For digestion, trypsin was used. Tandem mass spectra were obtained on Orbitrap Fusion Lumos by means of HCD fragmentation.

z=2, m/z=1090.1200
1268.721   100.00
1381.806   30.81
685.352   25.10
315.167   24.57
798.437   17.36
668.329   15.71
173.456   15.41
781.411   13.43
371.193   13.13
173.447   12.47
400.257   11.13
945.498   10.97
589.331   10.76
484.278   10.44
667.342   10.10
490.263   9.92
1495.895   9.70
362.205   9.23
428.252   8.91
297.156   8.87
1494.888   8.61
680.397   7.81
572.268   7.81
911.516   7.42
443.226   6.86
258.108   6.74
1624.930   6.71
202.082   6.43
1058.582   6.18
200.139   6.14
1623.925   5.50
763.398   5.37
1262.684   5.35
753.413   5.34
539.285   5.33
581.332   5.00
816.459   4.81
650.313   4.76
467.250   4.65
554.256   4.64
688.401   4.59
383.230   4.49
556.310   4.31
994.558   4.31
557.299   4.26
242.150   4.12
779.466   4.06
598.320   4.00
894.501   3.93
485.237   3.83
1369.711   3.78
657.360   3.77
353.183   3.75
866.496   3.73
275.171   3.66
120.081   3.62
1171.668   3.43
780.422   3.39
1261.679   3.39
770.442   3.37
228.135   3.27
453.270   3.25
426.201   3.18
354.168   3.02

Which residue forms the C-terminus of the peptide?
K (lysine).

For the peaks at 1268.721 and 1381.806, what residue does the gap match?
A gap of 113.085 fits leucine or isoleucine (L/I), residue mass 113.084.

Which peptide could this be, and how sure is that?
ISNIQEILPVLEQIVQSGAK, probability 0.98

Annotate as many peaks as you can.
| m/z | ion |
|---|---|
| 275.17 | y(3)+ |
| 362.21 | y(4)+ |
| 490.26 | y(5)+ |
| 589.33 | y(6)+ |
| 1171.67 | y(11)+ |
| 1268.72 | y(12)+ |
| 1381.81 | y(13)+ |
| 1494.89 | y(14)+ |
| 1623.93 | y(15)+ |
| 315.17 | b(3)+ |
| 428.25 | b(4)+ |
| 556.31 | b(5)+ |
| 685.35 | b(6)+ |
| 798.44 | b(7)+ |
| 911.52 | b(8)+ |
| 200.14 | y(2)-H2O+ |
| 297.16 | b(3)-H2O+ |
| 539.29 | b(5)-NH3+ |
| 667.34 | b(6)-H2O+ |
| 668.33 | b(6)-NH3+ |
| 780.42 | b(7)-H2O+ |
| 781.41 | b(7)-NH3+ |
| 894.50 | b(8)-NH3+ |
| 400.26 | a(4)+ |
| 657.36 | a(6)+ |
| 770.44 | a(7)+ |
| 202.08 | internal SN |
| 228.14 | internal NI |
| 242.15 | internal IQ |
| 258.11 | internal QE |
| 353.18 | internal IQE-H2O |
| 371.19 | internal IQE |
| 443.23 | internal SNIQ |
| 453.27 | internal EILP |
| 484.28 | internal IQEI |
| 485.24 | internal NIQE |
| 680.40 | internal PVLEQI |
| 1495.90 | y(14)+ iso1 |
| 1624.93 | y(15)+ iso1 |

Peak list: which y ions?
y3, y4, y5, y6, y11, y12, y13, y14 and y15.